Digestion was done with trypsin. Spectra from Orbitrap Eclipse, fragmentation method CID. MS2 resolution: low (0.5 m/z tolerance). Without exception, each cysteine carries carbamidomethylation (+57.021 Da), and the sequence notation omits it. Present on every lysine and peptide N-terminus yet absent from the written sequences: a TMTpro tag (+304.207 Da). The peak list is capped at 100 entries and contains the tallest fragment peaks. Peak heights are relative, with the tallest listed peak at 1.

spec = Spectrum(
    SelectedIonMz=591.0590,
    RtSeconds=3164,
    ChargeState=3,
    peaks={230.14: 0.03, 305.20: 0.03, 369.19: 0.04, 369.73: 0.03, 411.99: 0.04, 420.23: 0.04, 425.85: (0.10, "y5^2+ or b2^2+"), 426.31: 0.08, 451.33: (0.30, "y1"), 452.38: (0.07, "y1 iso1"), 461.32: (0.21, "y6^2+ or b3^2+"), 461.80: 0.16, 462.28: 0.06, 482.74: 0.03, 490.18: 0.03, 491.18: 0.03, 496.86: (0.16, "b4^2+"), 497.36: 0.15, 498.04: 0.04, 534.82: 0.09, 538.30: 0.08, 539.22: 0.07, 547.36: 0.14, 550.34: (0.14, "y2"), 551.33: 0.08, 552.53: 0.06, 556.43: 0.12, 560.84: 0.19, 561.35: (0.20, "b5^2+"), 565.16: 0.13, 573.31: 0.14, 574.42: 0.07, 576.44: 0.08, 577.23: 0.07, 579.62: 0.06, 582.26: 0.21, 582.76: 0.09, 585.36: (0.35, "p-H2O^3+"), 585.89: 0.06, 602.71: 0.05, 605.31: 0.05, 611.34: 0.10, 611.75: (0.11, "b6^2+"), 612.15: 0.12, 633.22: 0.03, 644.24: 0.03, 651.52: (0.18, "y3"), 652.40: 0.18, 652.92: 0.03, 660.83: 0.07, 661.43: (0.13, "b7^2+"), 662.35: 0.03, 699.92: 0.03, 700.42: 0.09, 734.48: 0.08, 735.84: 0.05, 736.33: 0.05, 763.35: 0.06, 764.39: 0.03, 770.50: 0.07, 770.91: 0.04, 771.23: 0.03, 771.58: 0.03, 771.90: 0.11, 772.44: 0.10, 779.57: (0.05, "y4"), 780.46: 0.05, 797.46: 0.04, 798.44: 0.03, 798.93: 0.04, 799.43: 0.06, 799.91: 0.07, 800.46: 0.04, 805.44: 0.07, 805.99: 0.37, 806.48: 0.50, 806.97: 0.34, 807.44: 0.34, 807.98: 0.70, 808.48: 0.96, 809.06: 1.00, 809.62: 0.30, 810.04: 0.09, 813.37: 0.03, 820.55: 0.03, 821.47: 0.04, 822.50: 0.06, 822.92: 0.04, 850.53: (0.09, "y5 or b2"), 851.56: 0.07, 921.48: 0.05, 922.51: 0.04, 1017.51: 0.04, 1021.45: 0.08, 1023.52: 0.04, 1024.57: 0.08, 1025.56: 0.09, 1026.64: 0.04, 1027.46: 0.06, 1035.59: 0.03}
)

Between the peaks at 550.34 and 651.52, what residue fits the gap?
That is a gap of 101.18, so it matches threonine (T) (residue mass 101.05).

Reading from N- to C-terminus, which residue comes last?
Lysine, K.

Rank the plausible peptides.
KLAAQTVK
Assignment confidence: 0.99

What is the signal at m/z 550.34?
The ion at m/z 550.34 is y2, corresponding to the last 2 residues (VK), charge 1+.

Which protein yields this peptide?
L-arabinose-binding periplasmic protein AraF (KY5_6804c, A0A291QJR7), residues 306 to 313.

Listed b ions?
b4, b5, b6 and b7.